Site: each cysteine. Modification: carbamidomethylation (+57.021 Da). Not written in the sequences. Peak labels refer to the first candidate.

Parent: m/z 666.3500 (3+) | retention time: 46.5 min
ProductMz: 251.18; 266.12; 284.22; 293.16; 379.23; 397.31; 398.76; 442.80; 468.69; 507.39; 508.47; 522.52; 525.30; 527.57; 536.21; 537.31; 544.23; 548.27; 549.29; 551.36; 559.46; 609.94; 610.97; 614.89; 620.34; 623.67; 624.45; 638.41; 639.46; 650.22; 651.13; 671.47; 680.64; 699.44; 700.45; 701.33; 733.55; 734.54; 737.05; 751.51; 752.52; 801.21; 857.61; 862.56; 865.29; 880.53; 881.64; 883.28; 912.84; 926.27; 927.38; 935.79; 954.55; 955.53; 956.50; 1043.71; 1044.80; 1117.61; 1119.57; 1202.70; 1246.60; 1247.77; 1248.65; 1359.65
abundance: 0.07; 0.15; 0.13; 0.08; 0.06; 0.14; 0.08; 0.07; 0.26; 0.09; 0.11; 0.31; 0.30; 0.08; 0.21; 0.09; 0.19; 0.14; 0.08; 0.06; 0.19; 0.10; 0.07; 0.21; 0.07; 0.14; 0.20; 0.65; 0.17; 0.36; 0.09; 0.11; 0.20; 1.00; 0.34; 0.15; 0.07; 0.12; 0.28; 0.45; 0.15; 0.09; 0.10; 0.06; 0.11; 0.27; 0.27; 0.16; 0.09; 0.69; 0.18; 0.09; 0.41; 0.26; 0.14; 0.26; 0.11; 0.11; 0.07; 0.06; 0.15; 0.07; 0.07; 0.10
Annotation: 266.12 is y2-H2O, 284.22 is y2, 379.23 is y3-H2O, 397.31 is y3, 398.76 is b6^2, 468.69 is b8-H2O^2, 507.39 is y4-H2O, 522.52 is y8^2, 525.30 is y4, 536.21 is b4, 537.31 is b4 iso1, 559.46 is b9^2, 620.34 is y5-H2O, 623.67 is b10^2, 638.41 is y5, 639.46 is y5 iso1, 650.22 is y11^2, 671.47 is b11-H2O^2 or a5, 680.64 is b11^2, 699.44 is b5, 700.45 is b5 iso1, 733.55 is y6-H2O, 734.54 is y6-NH3, 737.05 is b12^2, 751.51 is y6, 752.52 is y6 iso1, 801.21 is b13^2, 857.61 is b14^2, 862.56 is y7-H2O, 880.53 is y7, 883.28 is b7, 926.27 is b15^2, 954.55 is b8, 955.53 is b8 iso1, 1043.71 is y8, 1044.80 is y8 iso1, 1117.61 is b9, 1246.60 is b10, 1247.77 is b10 iso1, 1359.65 is b11
Candidates, best first:
  RMTFYPSAYELIQLHK (99%)
Mods: none; Monoisotopic mass: 1996.0241 Da; Bond coverage: 12 of 15; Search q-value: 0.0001; Stretches of unproven order: R1-F4

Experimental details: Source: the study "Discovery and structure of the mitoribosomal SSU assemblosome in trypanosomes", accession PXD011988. The sample analysed here came from Trypanosoma brucei brucei TREU927. The sample: strain: TREU927; material: affinity-purified mitoribosomal small subunit assembly intermediate. Digestion enzyme: trypsin. Instrument of acquisition: LTQ Orbitrap Elite. Low-resolution MS/MS; allow 0.5 m/z on fragment masses.